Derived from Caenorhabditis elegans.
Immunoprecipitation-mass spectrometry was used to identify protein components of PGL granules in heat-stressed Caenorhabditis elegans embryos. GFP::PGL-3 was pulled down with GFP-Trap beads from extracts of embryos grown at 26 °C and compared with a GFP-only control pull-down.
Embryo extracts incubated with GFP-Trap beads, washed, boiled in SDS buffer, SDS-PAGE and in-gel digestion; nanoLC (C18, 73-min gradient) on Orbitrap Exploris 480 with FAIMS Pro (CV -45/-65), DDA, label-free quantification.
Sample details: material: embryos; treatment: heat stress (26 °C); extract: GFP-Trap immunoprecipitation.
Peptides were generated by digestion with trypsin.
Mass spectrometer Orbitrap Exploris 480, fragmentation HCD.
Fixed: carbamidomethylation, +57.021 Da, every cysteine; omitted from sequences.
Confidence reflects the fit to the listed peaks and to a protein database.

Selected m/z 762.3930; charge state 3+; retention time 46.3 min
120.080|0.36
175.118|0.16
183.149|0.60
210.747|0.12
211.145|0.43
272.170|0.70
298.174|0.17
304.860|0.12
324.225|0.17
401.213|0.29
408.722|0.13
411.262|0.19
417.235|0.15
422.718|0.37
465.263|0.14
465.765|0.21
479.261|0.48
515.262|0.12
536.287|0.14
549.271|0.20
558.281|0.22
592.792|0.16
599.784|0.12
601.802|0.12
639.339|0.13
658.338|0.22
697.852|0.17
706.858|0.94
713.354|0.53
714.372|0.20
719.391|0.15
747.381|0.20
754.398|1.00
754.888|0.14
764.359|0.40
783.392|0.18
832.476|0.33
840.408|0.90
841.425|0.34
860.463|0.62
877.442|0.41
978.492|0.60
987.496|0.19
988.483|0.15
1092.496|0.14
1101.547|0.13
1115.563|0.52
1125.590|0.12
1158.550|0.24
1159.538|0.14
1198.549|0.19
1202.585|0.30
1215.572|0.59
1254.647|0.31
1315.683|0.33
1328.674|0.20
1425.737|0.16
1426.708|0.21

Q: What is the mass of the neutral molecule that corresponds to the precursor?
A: 2284.157 Da; that is (m/z − 1.00728) times 3.

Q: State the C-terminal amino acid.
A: Arginine [R].

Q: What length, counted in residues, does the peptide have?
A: The peptide has 21 residues.

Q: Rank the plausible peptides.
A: RKDEAFLPIGGNFGGSTSYLR (prob. 0.99)

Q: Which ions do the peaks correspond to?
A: 175.118 (y1 +R), 639.339 (y5), 783.392 (y7 +GS), 840.408 (y8 +G), 987.496 (y9 +F), 1101.547 (y10 +N), 1158.550 (y11 +G), 1215.572 (y12 +G), 1328.674 (y13 +I), 1425.737 (y14 +P), 713.354 (y14²⁺), 747.381 (b6), 860.463 (b7 +L), 479.261 (b8²⁺ +P), 1198.549 (y12-NH3), 599.784 (y12-NH3²⁺), 714.372 (b13-H2O²⁺), 324.225 (int. LPI), 120.080 (imm F)

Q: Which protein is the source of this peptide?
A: Disks large homolog 1 (dlg-1, G5ECY0), residues 288 to 308.

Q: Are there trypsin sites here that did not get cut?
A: n = 2; after R1 and K2.

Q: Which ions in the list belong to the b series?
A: b6, b7 and b8.